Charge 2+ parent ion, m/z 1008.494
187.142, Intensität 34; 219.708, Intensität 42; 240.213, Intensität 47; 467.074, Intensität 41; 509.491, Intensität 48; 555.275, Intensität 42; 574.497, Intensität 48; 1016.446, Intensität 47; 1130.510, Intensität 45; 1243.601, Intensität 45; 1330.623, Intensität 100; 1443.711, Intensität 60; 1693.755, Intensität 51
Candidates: none found
Precursor neutral mass: 2014.973 Da

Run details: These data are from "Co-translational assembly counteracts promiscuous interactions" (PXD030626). The sample material stems from Saccharomyces cerevisiae. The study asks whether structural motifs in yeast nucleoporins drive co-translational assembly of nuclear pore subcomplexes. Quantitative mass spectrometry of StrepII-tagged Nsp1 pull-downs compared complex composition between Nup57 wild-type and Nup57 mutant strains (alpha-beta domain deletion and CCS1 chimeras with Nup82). Enzyme used for proteolysis: trypsin. The instrument was Orbitrap Fusion Lumos. Processing: isotope clusters collapsed and converted to charge 1; other peaks left as measured.